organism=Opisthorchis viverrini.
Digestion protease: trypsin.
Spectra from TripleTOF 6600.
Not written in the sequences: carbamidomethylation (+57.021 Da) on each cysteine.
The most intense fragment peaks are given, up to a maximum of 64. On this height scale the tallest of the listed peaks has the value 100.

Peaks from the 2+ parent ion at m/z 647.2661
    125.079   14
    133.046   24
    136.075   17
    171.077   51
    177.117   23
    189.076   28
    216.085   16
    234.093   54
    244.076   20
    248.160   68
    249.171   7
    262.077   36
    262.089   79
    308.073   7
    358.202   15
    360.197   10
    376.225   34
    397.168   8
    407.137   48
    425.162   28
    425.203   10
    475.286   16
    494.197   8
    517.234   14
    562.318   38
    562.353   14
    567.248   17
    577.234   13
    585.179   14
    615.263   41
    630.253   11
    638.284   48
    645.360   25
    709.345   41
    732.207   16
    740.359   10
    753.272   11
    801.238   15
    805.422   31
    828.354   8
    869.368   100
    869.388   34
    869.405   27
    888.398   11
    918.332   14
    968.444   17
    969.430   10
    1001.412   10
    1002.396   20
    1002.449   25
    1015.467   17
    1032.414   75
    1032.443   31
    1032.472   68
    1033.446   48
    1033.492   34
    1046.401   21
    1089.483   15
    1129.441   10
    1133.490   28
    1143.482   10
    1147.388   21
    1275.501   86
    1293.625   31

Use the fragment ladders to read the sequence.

The precursor m/z of 647.2661 at charge 2+ translates to a neutral mass of 1292.518 Da.

y series, reading in from the C-terminus, initial value water plus a proton (19.018):
y2 248.160: +229.142 = possibly K + T (order not shown)
y3 376.225: +128.065 = Q
y4 475.286: +99.061 = V
y5 562.318: +87.032 = S
y6 709.345: +147.027 = M(+15.99)
y7 869.388: +160.043 = C(+57.02)
y8 1032.443: +163.055 = Y
y9 1133.490: +101.047 = T
Delta (MH+ - last y): 160.03 = C(+57.02)

b series from the N-terminal end, starting value H+ (1.007):
b2 262.089: +261.082 = possibly C(+57.02) + T, or M(+15.99) + N (order not shown)
b3 425.162: +163.073 = Y
b4 585.179: +160.017 = C(+57.02)
b5 732.207: +147.028 = M(+15.99)

Putting the steps together: CTYCM[Oxidation]SVQ<229.142>. This is not a full sequence.

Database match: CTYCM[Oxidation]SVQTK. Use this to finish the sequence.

TK weighs 229.143, for the gap of 229.142.
Its calculated mass is 1292.520 Da, and the precursor gives 1292.518.

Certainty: near certain
Assignments:
ion	m/z
y_2	248.160
y_3	376.225
y_4	475.286
y_5	562.318
y_6	709.345
y_7	869.388
y_8	1032.443
y_9	1133.490
y_9++	567.248
b_2	262.089
b_3	425.162
b_4	585.179
b_5	732.207
b_7	918.332
b_8	1046.401
b_9	1147.388
y_3-H2O	358.202
y_6-CH4SO	645.360
y_8-CH4SO	968.444
b_2-H2O	244.076
b_3-H2O	407.137
b_6-H2O	801.238
b_9-H2O	1129.441
a_1	133.046
a_2	234.093
a_3	397.168
precursor-CH4SO++	615.263
precursor-H2O++	638.284
internal CM[Oxidation]	308.073
immonium Y	136.075